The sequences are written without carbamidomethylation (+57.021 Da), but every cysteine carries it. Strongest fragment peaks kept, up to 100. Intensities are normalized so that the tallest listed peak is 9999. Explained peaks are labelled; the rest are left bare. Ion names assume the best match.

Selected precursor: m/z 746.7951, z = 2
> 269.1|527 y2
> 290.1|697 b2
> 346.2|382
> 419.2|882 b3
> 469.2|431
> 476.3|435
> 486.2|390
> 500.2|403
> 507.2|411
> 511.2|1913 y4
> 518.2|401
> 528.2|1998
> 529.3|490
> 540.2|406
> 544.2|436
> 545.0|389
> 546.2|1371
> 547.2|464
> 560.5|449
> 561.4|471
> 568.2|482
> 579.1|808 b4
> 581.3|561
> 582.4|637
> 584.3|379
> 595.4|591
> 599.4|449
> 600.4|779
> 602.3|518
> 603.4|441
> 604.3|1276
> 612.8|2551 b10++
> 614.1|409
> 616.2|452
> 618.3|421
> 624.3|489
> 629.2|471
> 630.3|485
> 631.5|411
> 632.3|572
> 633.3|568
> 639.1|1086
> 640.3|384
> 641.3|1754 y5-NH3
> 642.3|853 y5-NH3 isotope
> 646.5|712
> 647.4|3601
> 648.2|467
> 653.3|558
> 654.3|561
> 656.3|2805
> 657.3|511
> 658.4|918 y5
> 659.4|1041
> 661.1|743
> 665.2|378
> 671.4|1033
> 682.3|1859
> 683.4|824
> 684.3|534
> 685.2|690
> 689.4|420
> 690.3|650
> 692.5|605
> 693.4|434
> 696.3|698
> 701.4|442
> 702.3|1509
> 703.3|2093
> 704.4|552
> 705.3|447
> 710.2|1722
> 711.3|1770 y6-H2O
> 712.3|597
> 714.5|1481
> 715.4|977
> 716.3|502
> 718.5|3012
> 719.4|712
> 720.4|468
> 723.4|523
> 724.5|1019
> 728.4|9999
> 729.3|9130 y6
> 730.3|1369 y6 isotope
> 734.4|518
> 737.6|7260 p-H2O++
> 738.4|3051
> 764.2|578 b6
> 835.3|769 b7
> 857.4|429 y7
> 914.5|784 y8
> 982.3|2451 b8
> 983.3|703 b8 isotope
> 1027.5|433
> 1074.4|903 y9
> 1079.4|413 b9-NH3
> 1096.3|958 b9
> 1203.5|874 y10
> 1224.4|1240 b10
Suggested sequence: CEECGKAFNQYS
P(correct): 55%
Other candidates: CEECGKAFNQSY (35%)
More than one peptide fits the precursor and some of the fragments.

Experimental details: The instrument in this experiment was Orbitrap Fusion ETD; ions were fragmented by CID. Fragment tolerance: 0.5 m/z. The sample consists of synthetic peptides.